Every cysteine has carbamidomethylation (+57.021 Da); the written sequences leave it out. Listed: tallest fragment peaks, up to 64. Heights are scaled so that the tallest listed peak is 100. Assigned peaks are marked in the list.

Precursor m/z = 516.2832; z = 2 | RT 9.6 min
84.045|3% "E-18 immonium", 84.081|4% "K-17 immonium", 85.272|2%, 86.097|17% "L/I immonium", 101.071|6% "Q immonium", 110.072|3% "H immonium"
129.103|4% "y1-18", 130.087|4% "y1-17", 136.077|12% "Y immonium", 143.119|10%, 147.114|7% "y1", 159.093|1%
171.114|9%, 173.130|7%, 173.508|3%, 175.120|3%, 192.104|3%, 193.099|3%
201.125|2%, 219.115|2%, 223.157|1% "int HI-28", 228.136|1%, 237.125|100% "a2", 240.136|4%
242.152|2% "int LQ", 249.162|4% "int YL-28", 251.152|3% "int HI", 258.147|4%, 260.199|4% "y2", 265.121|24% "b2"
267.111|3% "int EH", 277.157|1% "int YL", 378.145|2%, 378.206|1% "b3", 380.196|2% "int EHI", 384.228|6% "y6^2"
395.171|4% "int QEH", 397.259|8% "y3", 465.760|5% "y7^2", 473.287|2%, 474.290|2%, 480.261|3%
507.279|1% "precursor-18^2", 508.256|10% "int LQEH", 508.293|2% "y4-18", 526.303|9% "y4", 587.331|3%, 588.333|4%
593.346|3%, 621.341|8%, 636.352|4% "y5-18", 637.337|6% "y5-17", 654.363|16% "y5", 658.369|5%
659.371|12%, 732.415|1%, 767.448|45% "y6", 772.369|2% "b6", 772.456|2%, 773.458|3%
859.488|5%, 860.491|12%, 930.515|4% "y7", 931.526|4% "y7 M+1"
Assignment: TYLQEHIK 99%
Mods: none | Molecular formula: C47H74N12O14 | Calculated monoisotopic mass: 1030.5447 Da | Mass error: +6.9 ppm | Explained intensity: 74% | Bond coverage: 7 of 7 | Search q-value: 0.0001 | Protein: Carbamoyl phosphate synthase arginine-specific large chain (CPA2, P03965) | Protein positions: 1003-1010 | Taxon: Saccharomyces cerevisiae | Precursor neutral mass: 1030.552 Da | Order not shown by the fragments: none

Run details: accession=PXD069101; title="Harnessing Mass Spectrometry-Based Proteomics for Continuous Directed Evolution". This one is from Saccharomyces cerevisiae. Recorded for this sample: method: nano C18 LC, Orbitrap Fusion DDA, label-free. Digestion of the proteins employed trypsin. MS2 fragmentation method: HCD.